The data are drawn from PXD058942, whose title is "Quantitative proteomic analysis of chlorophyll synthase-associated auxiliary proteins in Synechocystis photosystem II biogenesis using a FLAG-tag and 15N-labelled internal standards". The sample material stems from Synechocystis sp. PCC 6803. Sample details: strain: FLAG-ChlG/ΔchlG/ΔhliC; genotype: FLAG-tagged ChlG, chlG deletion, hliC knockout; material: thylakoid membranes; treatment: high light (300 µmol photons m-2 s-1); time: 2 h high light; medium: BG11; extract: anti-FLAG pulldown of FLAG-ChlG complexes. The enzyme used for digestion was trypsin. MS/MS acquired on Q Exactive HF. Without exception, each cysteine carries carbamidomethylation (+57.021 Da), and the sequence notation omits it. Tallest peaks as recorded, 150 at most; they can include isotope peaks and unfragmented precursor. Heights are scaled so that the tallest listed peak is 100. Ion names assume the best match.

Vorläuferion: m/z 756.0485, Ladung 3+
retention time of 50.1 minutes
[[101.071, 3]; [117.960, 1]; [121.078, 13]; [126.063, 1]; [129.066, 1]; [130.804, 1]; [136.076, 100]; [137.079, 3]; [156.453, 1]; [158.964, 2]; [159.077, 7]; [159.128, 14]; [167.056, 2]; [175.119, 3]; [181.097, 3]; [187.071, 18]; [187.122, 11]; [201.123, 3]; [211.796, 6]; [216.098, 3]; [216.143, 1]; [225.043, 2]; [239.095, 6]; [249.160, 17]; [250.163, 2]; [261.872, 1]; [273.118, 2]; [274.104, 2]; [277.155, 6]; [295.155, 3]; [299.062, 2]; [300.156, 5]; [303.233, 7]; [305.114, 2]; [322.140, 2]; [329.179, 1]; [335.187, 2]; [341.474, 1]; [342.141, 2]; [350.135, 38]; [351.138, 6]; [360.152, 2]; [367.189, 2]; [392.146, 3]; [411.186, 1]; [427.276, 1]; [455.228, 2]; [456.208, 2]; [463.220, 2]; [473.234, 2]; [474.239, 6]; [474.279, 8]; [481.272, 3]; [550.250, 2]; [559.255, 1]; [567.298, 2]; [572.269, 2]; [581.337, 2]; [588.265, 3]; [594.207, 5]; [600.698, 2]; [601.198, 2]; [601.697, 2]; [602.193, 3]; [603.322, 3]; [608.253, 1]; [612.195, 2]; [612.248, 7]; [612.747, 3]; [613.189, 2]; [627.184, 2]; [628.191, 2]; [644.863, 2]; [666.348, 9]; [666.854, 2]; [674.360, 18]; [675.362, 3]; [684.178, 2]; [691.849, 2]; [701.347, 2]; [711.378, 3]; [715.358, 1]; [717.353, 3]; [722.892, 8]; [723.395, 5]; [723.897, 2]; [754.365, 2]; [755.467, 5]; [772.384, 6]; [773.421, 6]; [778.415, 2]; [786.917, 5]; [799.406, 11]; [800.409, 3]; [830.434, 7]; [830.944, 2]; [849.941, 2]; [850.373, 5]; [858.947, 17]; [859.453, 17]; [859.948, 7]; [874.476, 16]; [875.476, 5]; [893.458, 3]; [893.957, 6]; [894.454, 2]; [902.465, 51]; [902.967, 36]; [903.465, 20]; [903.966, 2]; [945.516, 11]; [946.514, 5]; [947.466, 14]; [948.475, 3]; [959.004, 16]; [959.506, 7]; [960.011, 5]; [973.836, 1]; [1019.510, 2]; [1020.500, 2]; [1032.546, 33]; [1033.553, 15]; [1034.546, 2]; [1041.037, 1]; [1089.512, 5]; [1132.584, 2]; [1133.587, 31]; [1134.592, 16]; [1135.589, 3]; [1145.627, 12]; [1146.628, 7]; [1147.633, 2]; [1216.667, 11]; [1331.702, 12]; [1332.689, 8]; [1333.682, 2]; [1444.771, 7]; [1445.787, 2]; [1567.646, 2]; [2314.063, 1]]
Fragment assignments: y1+ = 175.12; y4+ = 474.28; y5+ = 603.32; y6+ = 674.36; y7+ = 773.42; y8+ = 874.48; y9+ = 945.52; y10+ = 1032.55; y11+ = 1145.63; y12+ = 1216.67; y13+ = 1331.70; y13++ = 666.35; y14+ = 1444.77; y14++ = 722.89; y15++ = 786.92; y16++ = 830.43; y17++ = 858.95; y18++ = 902.47; y19++ = 959.00; b2+ = 187.07; b3+ = 350.14; b4+ = 463.22; b5+ = 550.25; y15-NH3++ = 778.42; y17-H2O++ = 849.94; y18-H2O++ = 893.46; y18-NH3++ = 893.96; a2+ = 159.08; a3+ = 322.14; LS internal = 201.12; SQ internal = 216.10; YL-CO internal = 249.16; GSQ internal = 273.12; YL internal = 277.16; LDA internal = 300.16; SQL internal = 329.18; SGSQ internal = 360.15; immonium Q = 101.07; immonium Y = 136.08; immonium Y 13C = 137.08; YL-CO internal 13C = 250.16; b3+ 13C = 351.14; y13++ 13C = 666.85; y6+ 13C = 675.36; y14++ 13C = 723.40; y14++ 13C2 = 723.90; y17++ 13C = 859.45; y17++ 13C2 = 859.95; y8+ 13C = 875.48; y18-NH3++ 13C = 894.45; y18++ 13C = 902.97; y18++ 13C2 = 903.47; y18++ 13C3 = 903.97; y9+ 13C = 946.51; y19++ 13C = 959.51; y19++ 13C2 = 960.01; y10+ 13C = 1033.55; y11+ 13C = 1146.63; y11+ 13C2 = 1147.63; y14+ 13C = 1445.79
Candidate sequences: {"GEYLSGSQLDALSATVAEGNKR": "confident, 99%"}
PTMs: none
Monoisotopic mass: 2265.1237 Da
Precursor error: -0.0 ppm
Intensity explained: 68%
Backbone bonds with an ion: 18 of 21
Residues the ladder does not order: G1-E2, G19-K21